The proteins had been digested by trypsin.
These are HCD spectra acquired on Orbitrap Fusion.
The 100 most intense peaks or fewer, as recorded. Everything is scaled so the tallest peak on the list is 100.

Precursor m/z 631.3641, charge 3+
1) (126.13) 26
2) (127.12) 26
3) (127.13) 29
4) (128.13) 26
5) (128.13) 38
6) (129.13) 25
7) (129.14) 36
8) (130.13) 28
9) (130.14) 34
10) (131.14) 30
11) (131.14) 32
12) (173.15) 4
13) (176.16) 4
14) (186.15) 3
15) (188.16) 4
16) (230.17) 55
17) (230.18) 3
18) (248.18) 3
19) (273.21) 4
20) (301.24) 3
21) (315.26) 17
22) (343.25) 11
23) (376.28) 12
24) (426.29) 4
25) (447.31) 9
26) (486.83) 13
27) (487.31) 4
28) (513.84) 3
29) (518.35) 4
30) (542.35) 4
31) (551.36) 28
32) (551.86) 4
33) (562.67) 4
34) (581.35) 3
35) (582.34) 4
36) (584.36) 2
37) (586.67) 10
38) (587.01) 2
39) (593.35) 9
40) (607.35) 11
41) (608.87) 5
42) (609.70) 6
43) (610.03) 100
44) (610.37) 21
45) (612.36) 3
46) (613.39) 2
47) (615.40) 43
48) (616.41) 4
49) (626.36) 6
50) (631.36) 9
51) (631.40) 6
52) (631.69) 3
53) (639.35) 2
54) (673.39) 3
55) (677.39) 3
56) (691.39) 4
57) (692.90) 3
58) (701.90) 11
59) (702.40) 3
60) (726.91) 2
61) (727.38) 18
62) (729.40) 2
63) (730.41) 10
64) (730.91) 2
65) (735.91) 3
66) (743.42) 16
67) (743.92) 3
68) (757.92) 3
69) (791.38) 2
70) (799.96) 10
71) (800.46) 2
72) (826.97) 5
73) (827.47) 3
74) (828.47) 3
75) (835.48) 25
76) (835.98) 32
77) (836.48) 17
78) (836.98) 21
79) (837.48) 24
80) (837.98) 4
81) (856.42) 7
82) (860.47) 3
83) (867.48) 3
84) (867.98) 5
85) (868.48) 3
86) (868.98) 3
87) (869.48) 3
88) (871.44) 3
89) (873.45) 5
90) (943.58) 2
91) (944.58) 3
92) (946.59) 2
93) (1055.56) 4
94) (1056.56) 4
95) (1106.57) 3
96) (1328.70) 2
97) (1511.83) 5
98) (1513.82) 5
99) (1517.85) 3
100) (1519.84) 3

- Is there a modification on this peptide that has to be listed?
  Yes - a TMT 6/10/11-plex tag on the N-terminus, oxidation on M2, a TMT 6/10/11-plex tag on K7 and a TMT 6/10/11-plex tag on K11.

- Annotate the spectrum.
  376.28: y1 +K(+229.16)
447.31: y2 +A
518.35: y3 +A
615.40: y4 +P
486.83: y5^2 +K(+229.16)
551.36: y6^2 +E
608.87: y7^2 +D
673.39: y8^2 +E
701.90: y9^2 +G
343.25: b1 +(+229.16)-L
791.38: b5
639.35: b7^2 +EK(+229.16)
542.35: y6-H2O^2
692.90: y9-H2O^2
426.29: b2-CH4SO
612.36: b4-CH4SO
727.38: b5-CH4SO
856.42: b6-CH4SO
315.26: a1
610.03: precursor-CH4SO^3
584.36: internal-EK(+229.16)P
230.17: intact tag
126.13: reporter
127.12: reporter
127.13: reporter
128.13: reporter
128.13: reporter
129.13: reporter
129.14: reporter
130.13: reporter
130.14: reporter
131.14: reporter
131.14: reporter
551.86: y6^2 isotope
610.37: precursor-CH4SO^3 isotope
616.41: y4 isotope
702.40: y9^2 isotope

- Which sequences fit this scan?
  {"(+229.16)-LM(+15.99)GEDEK(+229.16)PAAK(+229.16)": "99%"}

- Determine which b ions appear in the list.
  b1, b5 and b7.

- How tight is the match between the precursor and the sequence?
  The m/z calculates to 631.3637, so the error is +0.6 ppm.

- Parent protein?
  Prefoldin subunit 2 (Pfdn2, B0BN18), residues 126 to 136.

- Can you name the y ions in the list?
  y1, y2, y3, y4, y5, y6, y7, y8 and y9.